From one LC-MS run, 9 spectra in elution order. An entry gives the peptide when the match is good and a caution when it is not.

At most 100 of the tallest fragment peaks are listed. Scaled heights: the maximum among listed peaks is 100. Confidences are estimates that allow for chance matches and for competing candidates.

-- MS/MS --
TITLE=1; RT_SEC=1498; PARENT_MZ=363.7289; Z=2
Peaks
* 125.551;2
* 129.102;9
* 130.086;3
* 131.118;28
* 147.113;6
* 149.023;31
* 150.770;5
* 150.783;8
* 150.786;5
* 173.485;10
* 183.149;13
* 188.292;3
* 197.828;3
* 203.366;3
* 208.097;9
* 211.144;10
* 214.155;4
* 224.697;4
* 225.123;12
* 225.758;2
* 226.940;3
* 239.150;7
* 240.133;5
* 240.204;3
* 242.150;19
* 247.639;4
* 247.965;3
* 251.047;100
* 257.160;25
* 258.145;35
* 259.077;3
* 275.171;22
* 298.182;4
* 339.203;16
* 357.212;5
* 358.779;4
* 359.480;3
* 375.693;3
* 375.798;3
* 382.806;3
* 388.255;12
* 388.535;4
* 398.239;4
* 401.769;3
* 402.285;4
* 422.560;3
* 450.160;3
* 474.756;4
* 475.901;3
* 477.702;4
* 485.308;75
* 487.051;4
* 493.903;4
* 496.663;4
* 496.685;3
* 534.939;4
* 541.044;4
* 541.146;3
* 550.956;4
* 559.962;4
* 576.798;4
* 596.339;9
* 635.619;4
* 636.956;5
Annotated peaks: no ion series assigned
Interpretation: no reliable match

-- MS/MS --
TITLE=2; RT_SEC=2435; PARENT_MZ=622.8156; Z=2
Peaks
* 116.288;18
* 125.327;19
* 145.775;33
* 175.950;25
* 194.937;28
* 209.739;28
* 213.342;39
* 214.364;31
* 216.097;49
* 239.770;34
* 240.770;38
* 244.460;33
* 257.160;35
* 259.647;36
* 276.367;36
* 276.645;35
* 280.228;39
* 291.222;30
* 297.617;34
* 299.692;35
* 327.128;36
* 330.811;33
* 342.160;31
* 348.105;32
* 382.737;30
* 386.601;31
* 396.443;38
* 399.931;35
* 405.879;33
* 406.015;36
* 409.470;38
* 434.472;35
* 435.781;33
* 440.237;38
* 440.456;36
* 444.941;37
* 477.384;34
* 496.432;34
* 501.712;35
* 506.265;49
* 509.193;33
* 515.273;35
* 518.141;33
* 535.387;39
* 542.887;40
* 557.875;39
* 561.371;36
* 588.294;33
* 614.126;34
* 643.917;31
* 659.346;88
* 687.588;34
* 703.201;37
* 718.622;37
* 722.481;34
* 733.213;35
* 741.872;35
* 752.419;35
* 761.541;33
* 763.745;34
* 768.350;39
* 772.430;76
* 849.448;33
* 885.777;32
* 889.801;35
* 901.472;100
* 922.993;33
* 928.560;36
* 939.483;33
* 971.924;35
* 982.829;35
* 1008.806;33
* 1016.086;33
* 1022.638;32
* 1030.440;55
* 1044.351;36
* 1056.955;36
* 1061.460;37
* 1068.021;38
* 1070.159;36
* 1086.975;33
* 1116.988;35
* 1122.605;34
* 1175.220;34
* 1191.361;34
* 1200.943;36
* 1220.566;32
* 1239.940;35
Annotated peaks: no ion series assigned
Interpretation: no peptide assigned

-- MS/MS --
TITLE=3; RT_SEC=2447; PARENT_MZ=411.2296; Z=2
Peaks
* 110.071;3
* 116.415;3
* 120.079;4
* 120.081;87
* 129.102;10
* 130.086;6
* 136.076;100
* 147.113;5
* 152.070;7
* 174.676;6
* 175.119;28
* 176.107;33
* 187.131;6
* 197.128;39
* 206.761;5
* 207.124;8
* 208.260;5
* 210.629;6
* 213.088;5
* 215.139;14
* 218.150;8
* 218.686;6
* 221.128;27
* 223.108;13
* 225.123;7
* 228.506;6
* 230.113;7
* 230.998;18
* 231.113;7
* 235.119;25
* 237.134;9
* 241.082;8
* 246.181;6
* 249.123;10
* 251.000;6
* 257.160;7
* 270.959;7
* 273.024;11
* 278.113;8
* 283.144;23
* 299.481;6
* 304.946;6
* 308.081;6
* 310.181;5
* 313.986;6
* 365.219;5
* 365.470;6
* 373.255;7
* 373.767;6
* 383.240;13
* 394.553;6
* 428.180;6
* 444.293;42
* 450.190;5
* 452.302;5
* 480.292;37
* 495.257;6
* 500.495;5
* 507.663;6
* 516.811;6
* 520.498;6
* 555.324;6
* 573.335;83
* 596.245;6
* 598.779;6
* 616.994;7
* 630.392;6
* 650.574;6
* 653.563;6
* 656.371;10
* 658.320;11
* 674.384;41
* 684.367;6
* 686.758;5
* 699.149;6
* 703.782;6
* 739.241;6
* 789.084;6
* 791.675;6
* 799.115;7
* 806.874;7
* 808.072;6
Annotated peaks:
m/z 120.081: imm F
m/z 175.119: y1
m/z 221.128: a2
m/z 231.113: b2-H2O
m/z 249.123: b2
m/z 257.160: y2-NH3
m/z 373.255: y3
m/z 444.293: y4
m/z 555.324: y5-H2O
m/z 573.335: y5
m/z 656.371: y6-H2O
m/z 674.384: y6
Interpretation: FTEAVVR (fairly high, 85%); or anything else (very low, 15%)
Molecular formula: C37H60N10O11; Matched intensity: 34%; Protein: Isopropylmalate dehydrogenase-like domain-containing protein (CHLRE_17g728800v5, A8J6V1); Location: 374-380

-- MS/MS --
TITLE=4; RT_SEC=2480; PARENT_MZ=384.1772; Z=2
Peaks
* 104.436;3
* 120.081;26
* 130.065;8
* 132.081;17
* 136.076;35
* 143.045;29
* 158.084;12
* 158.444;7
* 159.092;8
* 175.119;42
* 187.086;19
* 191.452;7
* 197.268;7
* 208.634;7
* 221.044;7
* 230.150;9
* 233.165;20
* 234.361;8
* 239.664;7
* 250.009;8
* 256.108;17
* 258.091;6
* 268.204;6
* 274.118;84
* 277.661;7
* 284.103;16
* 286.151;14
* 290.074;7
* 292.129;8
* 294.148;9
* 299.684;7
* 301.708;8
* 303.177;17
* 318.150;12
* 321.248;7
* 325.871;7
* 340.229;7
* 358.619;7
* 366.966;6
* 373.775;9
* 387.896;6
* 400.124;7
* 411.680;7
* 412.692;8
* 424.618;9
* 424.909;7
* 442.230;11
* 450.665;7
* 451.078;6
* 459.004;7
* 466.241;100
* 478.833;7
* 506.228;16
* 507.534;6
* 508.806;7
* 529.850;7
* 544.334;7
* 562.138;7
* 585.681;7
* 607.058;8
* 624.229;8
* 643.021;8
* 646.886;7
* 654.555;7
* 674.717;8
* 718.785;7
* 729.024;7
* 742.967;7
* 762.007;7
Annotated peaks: no ion series assigned
Interpretation: unidentified

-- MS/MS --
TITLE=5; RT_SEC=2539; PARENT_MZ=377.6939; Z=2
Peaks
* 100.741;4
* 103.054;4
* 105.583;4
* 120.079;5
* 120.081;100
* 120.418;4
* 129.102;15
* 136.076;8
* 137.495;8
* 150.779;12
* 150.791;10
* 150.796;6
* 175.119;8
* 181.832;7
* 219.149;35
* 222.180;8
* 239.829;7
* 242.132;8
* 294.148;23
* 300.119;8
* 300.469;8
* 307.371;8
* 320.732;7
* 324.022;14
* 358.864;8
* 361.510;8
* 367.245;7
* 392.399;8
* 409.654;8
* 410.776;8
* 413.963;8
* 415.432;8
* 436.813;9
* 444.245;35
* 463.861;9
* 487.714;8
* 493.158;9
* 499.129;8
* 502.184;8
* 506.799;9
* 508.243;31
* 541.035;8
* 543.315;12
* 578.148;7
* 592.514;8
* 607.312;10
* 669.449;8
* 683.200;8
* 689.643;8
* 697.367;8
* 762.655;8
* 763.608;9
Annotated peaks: no ion series assigned
Interpretation: unidentified

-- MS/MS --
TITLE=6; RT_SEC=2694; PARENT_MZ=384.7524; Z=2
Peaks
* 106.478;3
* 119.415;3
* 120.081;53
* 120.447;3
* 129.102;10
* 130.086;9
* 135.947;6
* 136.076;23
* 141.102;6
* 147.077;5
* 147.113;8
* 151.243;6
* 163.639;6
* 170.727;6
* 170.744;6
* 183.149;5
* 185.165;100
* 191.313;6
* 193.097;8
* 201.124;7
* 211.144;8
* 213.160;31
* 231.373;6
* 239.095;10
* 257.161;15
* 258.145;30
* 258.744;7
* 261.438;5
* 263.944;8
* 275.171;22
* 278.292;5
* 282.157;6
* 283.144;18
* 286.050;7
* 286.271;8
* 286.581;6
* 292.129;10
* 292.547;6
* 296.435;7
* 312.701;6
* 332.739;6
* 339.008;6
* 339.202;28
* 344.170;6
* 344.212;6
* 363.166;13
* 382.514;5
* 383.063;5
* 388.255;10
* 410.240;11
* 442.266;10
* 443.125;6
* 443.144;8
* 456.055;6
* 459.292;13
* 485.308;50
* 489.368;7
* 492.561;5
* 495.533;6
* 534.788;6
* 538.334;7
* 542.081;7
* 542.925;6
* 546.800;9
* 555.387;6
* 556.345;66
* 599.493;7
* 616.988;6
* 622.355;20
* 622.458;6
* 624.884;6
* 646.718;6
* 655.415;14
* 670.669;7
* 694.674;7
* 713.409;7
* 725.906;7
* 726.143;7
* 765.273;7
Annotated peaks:
m/z 129.102: y1-H2O
m/z 130.086: y1-NH3
m/z 147.113: y1
m/z 185.165: a2
m/z 213.160: b2
m/z 257.161: y2-H2O
m/z 258.145: y2-NH3
m/z 275.171: y2
m/z 339.202: int. PLQ
m/z 388.255: y3
m/z 410.240: int. APLQ
m/z 485.308: y4
m/z 556.345: y5
m/z 655.415: y6
Interpretation: LVAPLQK (high, 98%)
Molecular formula: C36H65N9O9; Matched intensity: 44%

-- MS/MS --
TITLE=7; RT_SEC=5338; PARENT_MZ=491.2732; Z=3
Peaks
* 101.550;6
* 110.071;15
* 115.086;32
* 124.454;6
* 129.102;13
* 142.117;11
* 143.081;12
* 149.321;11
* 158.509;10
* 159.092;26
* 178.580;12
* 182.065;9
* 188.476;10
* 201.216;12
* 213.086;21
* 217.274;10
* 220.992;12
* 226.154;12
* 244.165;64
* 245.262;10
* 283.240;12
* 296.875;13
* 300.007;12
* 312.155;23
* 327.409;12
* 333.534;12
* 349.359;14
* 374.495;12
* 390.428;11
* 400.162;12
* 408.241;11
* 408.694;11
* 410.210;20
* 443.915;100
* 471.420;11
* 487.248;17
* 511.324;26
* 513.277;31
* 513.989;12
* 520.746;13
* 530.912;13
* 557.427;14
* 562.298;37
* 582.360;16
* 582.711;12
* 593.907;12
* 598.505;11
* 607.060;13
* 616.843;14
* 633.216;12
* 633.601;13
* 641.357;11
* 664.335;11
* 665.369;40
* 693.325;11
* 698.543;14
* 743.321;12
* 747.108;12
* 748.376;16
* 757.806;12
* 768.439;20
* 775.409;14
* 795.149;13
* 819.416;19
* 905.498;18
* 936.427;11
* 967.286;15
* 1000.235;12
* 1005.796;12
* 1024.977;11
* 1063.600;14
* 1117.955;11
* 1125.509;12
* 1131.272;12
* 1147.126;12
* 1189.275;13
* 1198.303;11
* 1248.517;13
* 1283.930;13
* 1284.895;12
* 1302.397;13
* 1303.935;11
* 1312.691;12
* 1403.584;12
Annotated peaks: no ion series assigned
Interpretation: not identified

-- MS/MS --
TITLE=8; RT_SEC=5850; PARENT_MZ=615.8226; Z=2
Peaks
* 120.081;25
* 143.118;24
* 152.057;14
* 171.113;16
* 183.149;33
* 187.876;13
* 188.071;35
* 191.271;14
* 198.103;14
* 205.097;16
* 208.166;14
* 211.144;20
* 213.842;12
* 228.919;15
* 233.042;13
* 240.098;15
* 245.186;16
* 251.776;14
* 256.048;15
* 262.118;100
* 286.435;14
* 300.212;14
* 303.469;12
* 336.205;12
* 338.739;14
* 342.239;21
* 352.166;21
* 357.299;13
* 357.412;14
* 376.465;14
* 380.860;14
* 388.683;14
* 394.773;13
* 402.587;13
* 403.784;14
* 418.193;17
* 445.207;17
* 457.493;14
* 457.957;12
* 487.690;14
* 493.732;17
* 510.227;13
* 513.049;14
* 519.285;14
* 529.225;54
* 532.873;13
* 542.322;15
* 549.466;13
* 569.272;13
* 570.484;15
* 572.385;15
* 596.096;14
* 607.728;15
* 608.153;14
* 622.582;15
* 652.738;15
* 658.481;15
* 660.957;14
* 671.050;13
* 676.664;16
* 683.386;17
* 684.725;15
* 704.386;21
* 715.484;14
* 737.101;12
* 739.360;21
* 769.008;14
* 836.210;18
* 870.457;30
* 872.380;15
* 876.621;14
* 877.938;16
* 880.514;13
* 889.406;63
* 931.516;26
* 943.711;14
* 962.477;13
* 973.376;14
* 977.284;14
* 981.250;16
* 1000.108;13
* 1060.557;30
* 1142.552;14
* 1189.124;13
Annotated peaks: no ion series assigned
Interpretation: unknown

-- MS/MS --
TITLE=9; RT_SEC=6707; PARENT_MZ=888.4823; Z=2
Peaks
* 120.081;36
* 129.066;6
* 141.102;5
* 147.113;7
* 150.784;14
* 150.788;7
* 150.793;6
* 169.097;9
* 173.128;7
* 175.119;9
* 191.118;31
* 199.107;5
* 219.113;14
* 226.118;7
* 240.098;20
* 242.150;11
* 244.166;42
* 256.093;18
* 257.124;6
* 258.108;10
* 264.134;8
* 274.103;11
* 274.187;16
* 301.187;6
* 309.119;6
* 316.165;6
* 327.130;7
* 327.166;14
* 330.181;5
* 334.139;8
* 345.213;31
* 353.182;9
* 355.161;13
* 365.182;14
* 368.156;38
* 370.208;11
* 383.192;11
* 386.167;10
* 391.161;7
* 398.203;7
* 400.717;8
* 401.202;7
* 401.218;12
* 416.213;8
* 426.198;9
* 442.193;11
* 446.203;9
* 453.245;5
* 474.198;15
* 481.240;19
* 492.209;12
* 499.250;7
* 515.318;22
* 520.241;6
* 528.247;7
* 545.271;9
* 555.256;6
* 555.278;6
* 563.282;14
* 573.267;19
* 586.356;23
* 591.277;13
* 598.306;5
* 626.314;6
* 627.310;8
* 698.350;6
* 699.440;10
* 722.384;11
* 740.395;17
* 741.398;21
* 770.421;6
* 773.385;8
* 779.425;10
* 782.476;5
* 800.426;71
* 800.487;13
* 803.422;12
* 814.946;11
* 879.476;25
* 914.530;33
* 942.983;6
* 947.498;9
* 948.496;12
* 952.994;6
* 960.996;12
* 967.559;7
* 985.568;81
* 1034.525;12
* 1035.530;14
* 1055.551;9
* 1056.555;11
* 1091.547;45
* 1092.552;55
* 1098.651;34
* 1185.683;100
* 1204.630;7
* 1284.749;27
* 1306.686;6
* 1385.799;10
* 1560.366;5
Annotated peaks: no ion series assigned
Interpretation: unknown

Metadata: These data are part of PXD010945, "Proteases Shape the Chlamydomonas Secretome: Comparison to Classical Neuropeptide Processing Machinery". The sample was taken from Chlamydomonas reinhardtii. Soluble secretome of mating Chlamydomonas reinhardtii gametes (plus and minus mixed) was analysed to find proteases and cleaved extracellular matrix proteins such as pherophorins. Proteins were fractionated by SDS-PAGE gel slices and identified by LC-MS/MS. Runs are replicate secretome preparations without a comparison between conditions. The sample: material: soluble secretome of mating gametes; extract: SDS-PAGE gel slice, tryptic digest. Digested with trypsin. MS instrument: Orbitrap Fusion.